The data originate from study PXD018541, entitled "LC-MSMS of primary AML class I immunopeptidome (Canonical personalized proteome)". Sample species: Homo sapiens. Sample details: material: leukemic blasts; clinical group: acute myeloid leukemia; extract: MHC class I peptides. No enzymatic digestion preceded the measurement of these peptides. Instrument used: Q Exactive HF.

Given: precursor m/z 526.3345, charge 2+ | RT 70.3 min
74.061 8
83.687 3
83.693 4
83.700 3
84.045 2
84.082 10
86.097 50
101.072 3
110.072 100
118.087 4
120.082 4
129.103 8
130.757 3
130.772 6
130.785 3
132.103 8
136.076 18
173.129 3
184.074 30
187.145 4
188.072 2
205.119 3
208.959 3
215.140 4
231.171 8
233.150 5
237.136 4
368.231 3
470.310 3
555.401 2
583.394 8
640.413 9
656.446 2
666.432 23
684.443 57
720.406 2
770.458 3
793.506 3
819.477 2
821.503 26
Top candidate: RSIILTHVI
Confidence in the match: 99%
Elemental formula: C48H86N14O12; Bonds covered: 5 of 8; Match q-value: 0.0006; Protein: Engulfment and cell motility protein 1 (ELMO1, Q92556); Position in protein: 272-280; Species: Homo sapiens; Order taken from the database: R1-I4
Annotated peaks: 110.072 [imm(H)] | 684.443 [b6] | 86.097 [imm(L/I)] | 821.503 [b7] | 666.432 [b6-H2O] | 231.171 [y2] | 132.103 [y1] | 583.394 [b5] | 74.061 [imm(T)] | 215.140 [int LT] | 237.136 [int HV] | 187.145 [int LT-CO] | 368.231 [y3] | 470.310 [b4] | 793.506 [a7] | 656.446 [a6] | 555.401 [a5]